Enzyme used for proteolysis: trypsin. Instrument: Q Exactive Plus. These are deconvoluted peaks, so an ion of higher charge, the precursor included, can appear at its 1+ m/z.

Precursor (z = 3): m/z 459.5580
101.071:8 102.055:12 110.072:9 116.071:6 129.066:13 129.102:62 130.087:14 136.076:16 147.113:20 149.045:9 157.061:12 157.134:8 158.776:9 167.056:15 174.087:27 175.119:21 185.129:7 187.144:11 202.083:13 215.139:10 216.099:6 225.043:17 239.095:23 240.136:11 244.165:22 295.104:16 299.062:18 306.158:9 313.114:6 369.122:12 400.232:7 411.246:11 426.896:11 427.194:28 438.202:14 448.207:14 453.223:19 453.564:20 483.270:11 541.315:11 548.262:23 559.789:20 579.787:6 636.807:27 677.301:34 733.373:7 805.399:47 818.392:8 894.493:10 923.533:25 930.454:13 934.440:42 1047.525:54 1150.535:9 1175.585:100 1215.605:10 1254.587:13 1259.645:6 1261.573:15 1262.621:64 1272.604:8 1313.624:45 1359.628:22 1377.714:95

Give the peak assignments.
y1: 175.119
y2: 306.158
y4: 548.262
y5: 677.301
y6: 805.399
y7: 934.440
y8: 1047.525
y9^2: 559.789
y10: 1175.585
y11: 1262.621
b2: 202.083
y10-NH3^2: 579.787
b4-NH3: 313.114
a2: 174.087
SGA internal: 216.099
immonium Q: 101.071
immonium E: 102.055

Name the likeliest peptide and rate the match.
NSGALEKENQMR
Reliability: confident

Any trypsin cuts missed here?
Count: 1. Location: after K7.

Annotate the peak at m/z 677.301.
m/z 677.301 is assigned as y5, that is, the last 5 residues (ENQMR), charge 1+.

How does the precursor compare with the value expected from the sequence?
Since the calculated m/z is 459.5577, the error works out to +0.6 ppm.